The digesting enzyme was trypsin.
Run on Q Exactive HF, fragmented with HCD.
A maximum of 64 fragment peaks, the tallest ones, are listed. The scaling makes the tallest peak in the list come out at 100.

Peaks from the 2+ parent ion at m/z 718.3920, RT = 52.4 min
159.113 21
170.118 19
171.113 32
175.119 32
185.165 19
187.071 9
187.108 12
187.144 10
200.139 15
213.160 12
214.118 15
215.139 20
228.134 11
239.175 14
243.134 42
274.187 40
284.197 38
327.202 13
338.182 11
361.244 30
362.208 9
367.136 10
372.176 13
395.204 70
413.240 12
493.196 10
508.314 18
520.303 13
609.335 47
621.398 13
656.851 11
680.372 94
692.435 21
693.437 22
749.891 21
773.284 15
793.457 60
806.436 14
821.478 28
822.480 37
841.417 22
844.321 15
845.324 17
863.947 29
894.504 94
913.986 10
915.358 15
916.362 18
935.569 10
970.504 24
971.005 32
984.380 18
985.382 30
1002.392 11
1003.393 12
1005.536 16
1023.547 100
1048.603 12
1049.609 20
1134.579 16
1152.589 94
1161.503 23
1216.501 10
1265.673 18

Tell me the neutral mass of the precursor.
Computed: 1434.769 Da. Method: (m/z − 1.00728) × 2.

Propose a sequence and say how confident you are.
GLLEETLAK[+86.0368]GYR (90%)

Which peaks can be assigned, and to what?
175.119 [y1], 338.182 [y2], 395.204 [y3], 609.335 [y4], 680.372 [y5], 793.457 [y6], 894.504 [y7], 1023.547 [y8], 1152.589 [y9], 1265.673 [y10], 171.113 [b2], 284.197 [b3], 413.240 [b4], 1005.536 [y8-H2O], 1134.579 [y9-H2O], 187.144 [int. TL-CO], 215.139 [int. TL], 243.134 [int. LE], 372.176 [int. LEE]

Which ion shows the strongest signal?
Ion: y8. m/z: 1023.547. Corresponds to the last 8 residues (ETLAKGYR), charge 1+.

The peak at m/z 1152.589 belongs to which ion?
Identity of m/z 1152.589: y9 - the last 9 residues (EETLAKGYR), charge 1+.

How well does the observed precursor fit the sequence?
Compared with the calculated m/z (718.3932), the error amounts to -1.7 ppm.